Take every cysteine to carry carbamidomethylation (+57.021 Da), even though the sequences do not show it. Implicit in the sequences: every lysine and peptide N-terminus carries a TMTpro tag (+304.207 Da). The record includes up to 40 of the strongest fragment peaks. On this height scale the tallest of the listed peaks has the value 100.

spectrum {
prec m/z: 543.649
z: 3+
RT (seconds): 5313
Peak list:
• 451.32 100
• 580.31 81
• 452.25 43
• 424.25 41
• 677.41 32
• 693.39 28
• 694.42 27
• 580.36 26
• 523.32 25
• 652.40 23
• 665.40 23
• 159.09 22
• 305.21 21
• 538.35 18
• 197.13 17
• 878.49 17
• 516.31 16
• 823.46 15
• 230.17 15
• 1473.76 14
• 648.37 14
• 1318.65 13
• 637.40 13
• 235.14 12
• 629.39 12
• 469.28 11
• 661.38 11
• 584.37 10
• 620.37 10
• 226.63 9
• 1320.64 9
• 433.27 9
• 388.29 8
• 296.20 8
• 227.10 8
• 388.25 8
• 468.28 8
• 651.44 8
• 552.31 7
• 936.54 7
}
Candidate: M(+15.99)QILEGWK
Chance of being right: 0.99
PTMs: oxidation on M1
Explained intensity: 58%
Bond coverage: 7 of 7
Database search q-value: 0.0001
Protein's organism: Mus musculus
Measured neutral mass: 1627.925 Da
Fragment assignments:
451.32 y1
637.40 y2
694.42 y3
823.46 y4
936.54 y5
452.25 b1
580.31 b2
693.39 b3
620.37 y2-NH3
516.31 y6-H2O 2+
629.39 b3-CH4SO
424.25 a1
552.31 a2
665.40 a3
159.09 imm(W)
305.21 cleaved tag

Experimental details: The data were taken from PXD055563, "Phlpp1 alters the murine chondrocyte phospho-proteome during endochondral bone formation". The sample is from Mus musculus. The proteins were cleaved with trypsin. Acquisition instrument: Orbitrap Fusion Lumos.